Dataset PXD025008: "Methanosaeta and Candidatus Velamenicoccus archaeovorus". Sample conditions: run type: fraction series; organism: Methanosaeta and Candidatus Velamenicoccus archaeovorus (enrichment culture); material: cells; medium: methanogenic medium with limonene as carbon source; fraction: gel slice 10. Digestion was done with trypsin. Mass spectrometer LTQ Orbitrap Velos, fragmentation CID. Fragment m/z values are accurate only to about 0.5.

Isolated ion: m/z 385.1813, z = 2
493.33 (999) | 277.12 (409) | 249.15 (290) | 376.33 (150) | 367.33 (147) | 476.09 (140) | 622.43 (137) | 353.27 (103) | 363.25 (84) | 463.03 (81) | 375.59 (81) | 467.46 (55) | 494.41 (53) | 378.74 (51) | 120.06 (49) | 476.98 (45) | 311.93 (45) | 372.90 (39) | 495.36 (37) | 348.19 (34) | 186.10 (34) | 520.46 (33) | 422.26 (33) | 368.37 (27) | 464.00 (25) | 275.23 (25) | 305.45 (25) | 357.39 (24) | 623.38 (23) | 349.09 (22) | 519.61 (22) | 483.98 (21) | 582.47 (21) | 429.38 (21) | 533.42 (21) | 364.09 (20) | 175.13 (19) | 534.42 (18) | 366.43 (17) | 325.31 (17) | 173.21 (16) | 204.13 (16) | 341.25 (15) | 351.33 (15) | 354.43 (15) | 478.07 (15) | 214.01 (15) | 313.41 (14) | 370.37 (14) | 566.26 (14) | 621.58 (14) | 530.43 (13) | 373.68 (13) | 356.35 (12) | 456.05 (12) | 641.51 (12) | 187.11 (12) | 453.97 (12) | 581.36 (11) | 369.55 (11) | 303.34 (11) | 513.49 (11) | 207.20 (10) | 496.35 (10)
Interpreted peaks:
275.23	y3
422.26	y4
493.33	y5
622.43	y6
277.12	b2
348.19	b3
186.10	y2-H2O
249.15	a2
376.33	precursor-H2O²⁺
494.41	y5 13C
Interpretation: FEAM[Oxidation]AGK
Reliability: 99%
Modified residues: oxidation on M4 | Molecular formula: C33H52N8O11S | Calculated mass: 768.3476 Da | Bond coverage: 4 of 6 | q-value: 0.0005 | Order taken from the database: A5-K7